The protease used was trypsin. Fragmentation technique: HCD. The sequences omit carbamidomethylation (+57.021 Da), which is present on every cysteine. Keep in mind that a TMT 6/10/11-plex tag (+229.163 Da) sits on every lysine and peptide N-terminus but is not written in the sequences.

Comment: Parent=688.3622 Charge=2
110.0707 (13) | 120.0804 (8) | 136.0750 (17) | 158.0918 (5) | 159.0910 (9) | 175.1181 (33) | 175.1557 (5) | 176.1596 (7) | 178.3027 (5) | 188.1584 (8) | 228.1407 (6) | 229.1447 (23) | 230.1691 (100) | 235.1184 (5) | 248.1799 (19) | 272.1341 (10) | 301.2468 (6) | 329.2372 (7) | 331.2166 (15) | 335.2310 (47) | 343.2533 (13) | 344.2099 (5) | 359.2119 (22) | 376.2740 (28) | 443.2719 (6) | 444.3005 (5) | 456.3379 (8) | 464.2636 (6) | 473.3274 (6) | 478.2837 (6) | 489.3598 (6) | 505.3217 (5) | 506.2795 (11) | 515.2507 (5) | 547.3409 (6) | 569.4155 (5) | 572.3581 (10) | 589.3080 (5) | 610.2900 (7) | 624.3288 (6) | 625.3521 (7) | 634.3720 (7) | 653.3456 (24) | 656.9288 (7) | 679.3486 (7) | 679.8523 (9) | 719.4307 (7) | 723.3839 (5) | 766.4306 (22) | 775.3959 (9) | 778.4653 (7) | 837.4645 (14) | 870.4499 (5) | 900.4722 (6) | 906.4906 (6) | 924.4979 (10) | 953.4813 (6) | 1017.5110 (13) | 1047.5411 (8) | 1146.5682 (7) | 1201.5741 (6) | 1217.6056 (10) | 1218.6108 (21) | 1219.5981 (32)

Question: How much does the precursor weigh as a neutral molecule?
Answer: Evaluating 2 × (m/z − 1.00728) gives 1374.710 Da.

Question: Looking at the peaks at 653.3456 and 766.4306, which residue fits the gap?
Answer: For a gap of 113.0850, the match is leucine or isoleucine (L/I), with residue mass 113.0841.

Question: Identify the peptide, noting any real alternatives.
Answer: EFFLASYNR (99%)

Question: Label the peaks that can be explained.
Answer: 175.1181 y1, 610.2900 y5, 870.4499 y7, 1017.5110 y8, 359.2119 b1, 506.2795 b2, 653.3456 b3, 766.4306 b4, 837.4645 b5, 924.4979 b6, 158.0918 y1-NH3, 272.1341 y2-NH3, 906.4906 b6-H2O, 331.2166 a1, 478.2837 a2, 625.3521 a3, 679.3486 precursor-H2O 2+, 679.8523 precursor-NH3 2+, 120.0804 immonium F, 136.0750 immonium Y, 230.1691 tag ion